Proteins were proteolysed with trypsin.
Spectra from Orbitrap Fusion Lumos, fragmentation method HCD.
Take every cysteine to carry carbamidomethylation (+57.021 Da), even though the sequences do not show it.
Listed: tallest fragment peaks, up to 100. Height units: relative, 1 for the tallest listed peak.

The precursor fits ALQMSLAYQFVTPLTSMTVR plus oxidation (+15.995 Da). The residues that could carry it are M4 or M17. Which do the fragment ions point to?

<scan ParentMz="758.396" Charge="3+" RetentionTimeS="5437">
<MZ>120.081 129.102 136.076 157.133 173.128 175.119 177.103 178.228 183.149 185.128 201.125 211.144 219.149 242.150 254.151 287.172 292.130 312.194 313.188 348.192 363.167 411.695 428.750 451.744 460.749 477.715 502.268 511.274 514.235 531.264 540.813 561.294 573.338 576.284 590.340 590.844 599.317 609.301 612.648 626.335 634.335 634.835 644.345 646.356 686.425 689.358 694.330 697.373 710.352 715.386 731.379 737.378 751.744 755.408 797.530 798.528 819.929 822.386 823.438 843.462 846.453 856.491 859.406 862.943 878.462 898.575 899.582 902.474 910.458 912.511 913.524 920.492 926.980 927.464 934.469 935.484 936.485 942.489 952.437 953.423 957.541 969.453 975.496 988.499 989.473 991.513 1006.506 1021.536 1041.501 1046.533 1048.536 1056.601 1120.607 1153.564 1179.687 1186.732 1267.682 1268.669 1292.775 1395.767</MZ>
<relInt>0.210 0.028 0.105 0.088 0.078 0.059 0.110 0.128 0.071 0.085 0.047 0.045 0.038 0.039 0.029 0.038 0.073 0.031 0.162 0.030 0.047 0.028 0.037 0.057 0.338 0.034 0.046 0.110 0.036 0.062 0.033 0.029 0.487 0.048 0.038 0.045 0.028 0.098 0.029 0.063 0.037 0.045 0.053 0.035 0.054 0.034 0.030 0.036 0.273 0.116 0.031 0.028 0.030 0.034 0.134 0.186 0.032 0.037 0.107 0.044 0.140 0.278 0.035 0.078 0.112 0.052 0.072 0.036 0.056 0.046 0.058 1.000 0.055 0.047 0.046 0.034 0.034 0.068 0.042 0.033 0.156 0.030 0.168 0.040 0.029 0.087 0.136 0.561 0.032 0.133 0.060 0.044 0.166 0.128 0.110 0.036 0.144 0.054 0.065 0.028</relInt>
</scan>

M17 bears the modification, and the peptide is ALQMSLAYQFVTPLTSM[+15.9949]TVR. It is M17, and not M4, that fits y8^2 at 460.749, y8 at 920.492 and y9 at 1021.536.

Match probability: 99%
Ion assignments:
m/z 920.492: y8
m/z 1021.536: y9
m/z 460.749: y8^2
m/z 856.491: y8-64
m/z 710.352: y6
m/z 120.081: imm F
m/z 1120.607: y10
m/z 313.188: b3
m/z 957.541: y9-64
m/z 1267.682: y11
m/z 1006.506: b9
m/z 1153.564: b10
m/z 715.386: b7
m/z 511.274: y9^2
m/z 823.438: y7
m/z 136.076: imm Y
m/z 609.301: y5
m/z 157.133: a2
m/z 185.128: b2
m/z 173.128: int SL-28
m/z 292.130: int YQ
m/z 183.149: int PL-28
m/z 626.335: b6-18
m/z 531.264: b5
m/z 175.119: y1
m/z 451.744: y8-18^2
m/z 644.345: b6
m/z 363.167: int AYQ
m/z 201.125: int SL
m/z 502.268: y9-18^2
m/z 211.144: int PL
m/z 634.835: y11^2+i
m/z 1056.601: y10-64
m/z 988.499: b9-18
m/z 242.150: int LQ
m/z 428.750: y8-64^2
m/z 634.335: y11^2
m/z 697.373: b7-18
m/z 514.235: b5-17
m/z 902.474: y8-18
m/z 646.356: y6-64
m/z 689.358: y12-18^2
m/z 312.194: int TPL
m/z 348.192: int LAY
m/z 989.473: b9-17